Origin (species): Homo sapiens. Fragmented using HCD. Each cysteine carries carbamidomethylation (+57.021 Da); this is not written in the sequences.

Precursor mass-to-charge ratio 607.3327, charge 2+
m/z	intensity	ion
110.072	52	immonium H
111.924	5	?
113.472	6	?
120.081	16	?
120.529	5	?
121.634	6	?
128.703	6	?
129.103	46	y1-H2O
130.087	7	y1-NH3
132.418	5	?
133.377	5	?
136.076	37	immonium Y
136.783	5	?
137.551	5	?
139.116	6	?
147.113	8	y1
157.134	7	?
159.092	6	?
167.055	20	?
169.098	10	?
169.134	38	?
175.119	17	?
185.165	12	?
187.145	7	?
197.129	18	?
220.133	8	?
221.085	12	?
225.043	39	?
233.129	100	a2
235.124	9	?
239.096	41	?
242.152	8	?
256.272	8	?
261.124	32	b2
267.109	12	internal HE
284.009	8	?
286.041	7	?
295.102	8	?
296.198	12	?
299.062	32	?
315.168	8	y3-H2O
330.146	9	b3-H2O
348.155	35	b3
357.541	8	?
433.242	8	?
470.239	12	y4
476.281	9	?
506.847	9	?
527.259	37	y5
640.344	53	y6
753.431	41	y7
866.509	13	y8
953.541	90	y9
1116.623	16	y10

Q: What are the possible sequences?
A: PYSILLGHEGK
How sure: 0.99

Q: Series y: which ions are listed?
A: y1, y4, y5, y6, y7, y8, y9 and y10.

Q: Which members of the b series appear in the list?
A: b2 and b3.

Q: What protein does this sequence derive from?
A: von Willebrand factor A domain-containing protein 8 (VWA8, A3KMH1), residues 342 to 352.

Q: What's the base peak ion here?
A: Peak at m/z 233.129, assigned a2: the first 2 residues (PY), charge 1+, minus CO.